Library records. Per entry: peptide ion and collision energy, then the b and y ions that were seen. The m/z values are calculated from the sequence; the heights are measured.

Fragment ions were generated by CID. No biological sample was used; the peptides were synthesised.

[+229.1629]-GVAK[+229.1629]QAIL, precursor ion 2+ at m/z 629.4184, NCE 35
  m/z 563.871 I 100 (b7++)
  m/z 507.329 I 73 (b6++)
  m/z 471.810 I 20 (b5++)
  m/z 407.781 I 6 (b4++)
  m/z 457.297 I 6 (b3)
  m/z 872.577 I 6 (y6)
  m/z 386.260 I 5 (b2)
  m/z 287.192 I 3 (b1)
  m/z 801.540 I 3 (y5)
  m/z 971.645 I 3 (y7)
  m/z 814.555 I 2 (b4)

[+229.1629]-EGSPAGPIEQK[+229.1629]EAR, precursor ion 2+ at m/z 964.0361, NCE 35
  m/z 1424.806 I 100 (y11)
  m/z 784.933 I 80 (y13++)
  m/z 1256.716 I 50 (y9)
  m/z 712.907 I 49 (y11++)
  m/z 503.266 I 48 (b3)
  m/z 860.515 I 45 (y5)
  m/z 1067.557 I 39 (b9)
  m/z 1568.859 I 38 (y13)
  m/z 1199.695 I 35 (y8)
  m/z 671.356 I 32 (b5)
  m/z 1681.916 I 31 (b12)
  m/z 728.378 I 23 (b6)
  m/z 876.980 I 21 (b13++)
  m/z 1752.953 I 21 (b13)
  m/z 359.213 I 18 (b1)
  m/z 841.462 I 15 (b12++)
  m/z 989.558 I 15 (y6)
  m/z 416.234 I 14 (b2)
  m/z 938.514 I 14 (b8)
  m/z 1327.753 I 14 (y10)
  m/z 1511.838 I 11 (y12)
  m/z 628.862 I 10 (y9++)
  m/z 756.423 I 9 (y12++)
  m/z 732.457 I 8 (y4)
  m/z 776.940 I 7 (b11++)
  m/z 600.319 I 6 (b4)
  m/z 1195.616 I 6 (b10)
  m/z 1552.874 I 6 (b11)
  m/z 825.430 I 4 (b7)
  m/z 664.380 I 3 (y10++)
  m/z 1102.642 I 3 (y7)
  m/z 375.199 I 2 (y3)

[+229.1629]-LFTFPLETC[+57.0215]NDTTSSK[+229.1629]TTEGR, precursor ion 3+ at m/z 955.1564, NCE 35
  m/z 648.852 I 100 (y10++)
  m/z 1261.108 I 76 (y20++)
  m/z 893.926 I 53 (y14++)
  m/z 738.439 I 47 (b4)
  m/z 1063.515 I 47 (y17++)
  m/z 1316.664 I 44 (b19++)
  m/z 1567.766 I 44 (b11)
  m/z 1137.049 I 41 (y18++)
  m/z 1187.573 I 32 (y19++)
  m/z 1077.618 I 29 (b7)
  m/z 343.254 I 26 (b1)
  m/z 1252.143 I 26 (b18++)
  m/z 1345.175 I 26 (b20++)
  m/z 920.536 I 24 (y6)
  m/z 591.370 I 21 (b3)
  m/z 490.323 I 18 (b2)
  m/z 1178.666 I 18 (b8)
  m/z 843.402 I 15 (y13++)
  m/z 948.576 I 15 (b6)
  m/z 1007.568 I 12 (y7)
  m/z 563.278 I 9 (y5)
  m/z 706.365 I 9 (y11++)
  m/z 1151.095 I 9 (b16++)
  m/z 1296.696 I 9 (y10)
  m/z 547.804 I 6 (y8++)
  m/z 598.328 I 6 (y9++)
  m/z 835.492 I 6 (b5)
  m/z 1094.600 I 6 (y8)
  m/z 1195.648 I 6 (y9)
  m/z 1338.697 I 6 (b9)
  m/z 1685.796 I 6 (y13)
  m/z 1786.844 I 6 (y14)
  m/z 462.231 I 3 (y4)
  m/z 763.386 I 3 (y12++)
  m/z 1014.989 I 3 (y16++)
  m/z 1201.619 I 3 (b17++)
  m/z 1411.723 I 3 (y11)

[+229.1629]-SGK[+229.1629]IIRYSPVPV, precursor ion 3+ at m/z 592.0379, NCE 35
  m/z 780.487 I 100 (b10++)
  m/z 215.139 I 12 (y2)
  m/z 682.427 I 7 (b8++)
  m/z 730.953 I 6 (b9++)
  m/z 731.482 I 5 (b3)
  m/z 479.328 I 1 (b5++)
  m/z 638.911 I 1 (b7++)
  m/z 700.945 I 1 (y10++)
  m/z 729.456 I 1 (y11++)

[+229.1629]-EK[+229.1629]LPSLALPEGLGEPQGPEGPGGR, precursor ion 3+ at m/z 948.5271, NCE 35
  m/z 655.926 I 100 (b8++)
  m/z 854.411 I 60 (y9)
  m/z 1310.845 I 56 (b8)
  m/z 1533.729 I 52 (y16)
  m/z 767.368 I 36 (y16++)
  m/z 1137.528 I 30 (y12)
  m/z 951.464 I 24 (y10)
  m/z 797.484 I 20 (b11++)
  m/z 726.353 I 15 (y8)
  m/z 1197.761 I 15 (b7)
  m/z 1307.634 I 15 (y14)
  m/z 882.537 I 14 (b13++)
  m/z 915.971 I 13 (y19++)
  m/z 443.236 I 12 (y5)
  m/z 507.323 I 10 (b5++)
  m/z 669.331 I 8 (y7)
  m/z 829.555 I 8 (b3)
  m/z 1080.507 I 8 (y11)
  m/z 704.452 I 7 (b9++)
  m/z 1201.173 I 7 (b19++)
  m/z 1229.683 I 7 (b20++)
  m/z 1126.724 I 6 (b6)
  m/z 926.608 I 5 (b4)
  m/z 1250.612 I 5 (y13)
  m/z 1893.110 I 5 (b14)
  m/z 1088.125 I 4 (b17++)
  m/z 1335.231 I 4 (b23++)
  m/z 1436.676 I 4 (y15)
  m/z 386.215 I 3 (y4)
  m/z 1013.640 I 3 (b5)
  m/z 1536.940 I 3 (b10)
  m/z 1646.813 I 3 (y17)
  m/z 359.213 I 2 (b1)
  m/z 563.865 I 2 (b6++)
  m/z 569.268 I 2 (y12++)
  m/z 718.842 I 2 (y15++)
  m/z 859.429 I 2 (y18++)
  m/z 1064.555 I 2 (y22++)
  m/z 1136.651 I 2 (b18++)
  m/z 1243.184 I 2 (y23++)
  m/z 1306.720 I 2 (b22++)
  m/z 1407.898 I 2 (b9)
  m/z 463.807 I 1 (b4++)
  m/z 625.810 I 1 (y13++)
  m/z 716.471 I 1 (b2)
  m/z 1707.046 I 1 (b12)
  m/z 1717.850 I 1 (y18)

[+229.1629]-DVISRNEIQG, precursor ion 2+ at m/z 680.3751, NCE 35
  m/z 522.288 I 100 (b7++)
  m/z 642.859 I 93 (b9++)
  m/z 1015.553 I 55 (y9)
  m/z 345.197 I 52 (b1)
  m/z 508.280 I 47 (y9++)
  m/z 578.830 I 46 (b8++)
  m/z 557.350 I 35 (b3)
  m/z 916.485 I 32 (y8)
  m/z 444.266 I 26 (b2)
  m/z 644.382 I 23 (b4)
  m/z 803.401 I 21 (y7)
  m/z 457.766 I 19 (b6++)
  m/z 1156.652 I 18 (b8)
  m/z 400.745 I 16 (b5++)
  m/z 1043.568 I 12 (b7)
  m/z 800.483 I 8 (b5)
  m/z 716.369 I 6 (y6)
  m/z 914.526 I 3 (b6)
  m/z 204.098 I 2 (y2)
  m/z 317.182 I 2 (y3)
  m/z 402.204 I 2 (y7++)
  m/z 446.225 I 2 (y4)
  m/z 560.267 I 2 (y5)

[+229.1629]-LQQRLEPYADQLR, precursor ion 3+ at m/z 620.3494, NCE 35
  m/z 722.393 I 100 (b10++)
  m/z 499.303 I 60 (b6++)
  m/z 862.442 I 38 (y7)
  m/z 416.262 I 27 (y3)
  m/z 786.423 I 24 (b11++)
  m/z 842.965 I 20 (b12++)
  m/z 599.371 I 18 (b3)
  m/z 602.326 I 17 (y5)
  m/z 378.240 I 13 (b4++)
  m/z 758.897 I 11 (y12++)
  m/z 471.313 I 7 (b2)
  m/z 547.830 I 7 (b7++)
  m/z 629.361 I 6 (b8++)
  m/z 664.880 I 6 (b9++)
  m/z 343.254 I 5 (b1)
  m/z 434.782 I 4 (b5++)
  m/z 531.289 I 4 (y4)
  m/z 552.788 I 4 (y9++)
  m/z 630.838 I 3 (y10++)
  m/z 694.868 I 3 (y11++)
  m/z 765.389 I 3 (y6)
  m/z 431.725 I 2 (y7++)
  m/z 496.246 I 2 (y8++)
  m/z 755.473 I 2 (b4)
  m/z 991.484 I 2 (y8)
  m/z 997.599 I 2 (b6)
  m/z 1104.568 I 2 (y9)

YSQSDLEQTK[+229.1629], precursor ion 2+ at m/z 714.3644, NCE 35
  m/z 376.276 I 100 (y1)
  m/z 477.323 I 63 (y2)
  m/z 605.382 I 58 (y3)
  m/z 734.425 I 50 (y4)
  m/z 1052.453 I 34 (b9)
  m/z 589.317 I 27 (y8++)
  m/z 694.304 I 24 (b6)
  m/z 847.509 I 23 (y5)
  m/z 1049.568 I 21 (y7)
  m/z 951.405 I 19 (b8)
  m/z 823.347 I 18 (b7)
  m/z 581.220 I 16 (b5)
  m/z 962.536 I 15 (y6)
  m/z 632.833 I 11 (y9++)
  m/z 466.193 I 4 (b4)
  m/z 379.161 I 3 (b3)
  m/z 251.103 I 2 (b2)
  m/z 525.287 I 2 (y7++)
  m/z 481.771 I 1 (y6++)

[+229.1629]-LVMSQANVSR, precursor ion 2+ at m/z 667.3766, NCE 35
  m/z 991.499 I 100 (y9)
  m/z 892.431 I 84 (y8)
  m/z 343.254 I 69 (b1)
  m/z 442.323 I 59 (b2)
  m/z 573.363 I 47 (b3)
  m/z 761.390 I 45 (y7)
  m/z 973.534 I 39 (b7)
  m/z 788.454 I 30 (b5)
  m/z 859.491 I 26 (b6)
  m/z 1072.602 I 22 (b8)
  m/z 1159.634 I 17 (b9)
  m/z 546.299 I 13 (y5)
  m/z 660.395 I 8 (b4)
  m/z 475.262 I 7 (y4)
  m/z 674.358 I 5 (y6)
  m/z 262.151 I 3 (y2)
  m/z 361.219 I 3 (y3)

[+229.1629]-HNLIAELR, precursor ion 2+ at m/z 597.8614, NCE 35
  m/z 907.520 I 100 (b6)
  m/z 288.203 I 71 (y2)
  m/z 707.440 I 28 (b4)
  m/z 828.494 I 23 (y7)
  m/z 778.477 I 17 (b5)
  m/z 1020.604 I 15 (b7)
  m/z 481.272 I 14 (b2)
  m/z 454.264 I 13 (b6++)
  m/z 367.229 I 11 (b1)
  m/z 488.283 I 8 (y4)
  m/z 714.451 I 8 (y6)
  m/z 175.119 I 7 (y1)
  m/z 354.224 I 7 (b4++)
  m/z 389.742 I 6 (b5++)
  m/z 244.645 I 2 (y4++)
  m/z 301.187 I 2 (y5++)
  m/z 417.246 I 2 (y3)
  m/z 510.806 I 2 (b7++)
  m/z 357.729 I 1 (y6++)

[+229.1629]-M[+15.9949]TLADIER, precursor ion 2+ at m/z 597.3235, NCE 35
  m/z 417.246 I 100 (y3)
  m/z 777.401 I 62 (b5)
  m/z 1019.528 I 27 (b7)
  m/z 817.441 I 21 (y7)
  m/z 175.119 I 13 (y1)
  m/z 591.337 I 12 (b3)
  m/z 532.273 I 11 (y4)
  m/z 662.374 I 9 (b4)
  m/z 890.485 I 8 (b6)
  m/z 377.206 I 6 (b1)
  m/z 716.394 I 5 (y6)
  m/z 304.162 I 3 (y2)
  m/z 358.701 I 3 (y6++)
  m/z 478.253 I 2 (b2)
  m/z 603.310 I 2 (y5)

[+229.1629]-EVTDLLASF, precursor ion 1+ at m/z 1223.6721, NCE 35
  m/z 971.561 I 100 (b7)
  m/z 900.524 I 98 (b6)
  m/z 674.356 I 81 (b4)
  m/z 787.440 I 66 (b5)
  m/z 1058.593 I 51 (b8)
  m/z 458.281 I 6 (b2)
  m/z 559.329 I 5 (b3)
  m/z 359.213 I 3 (b1)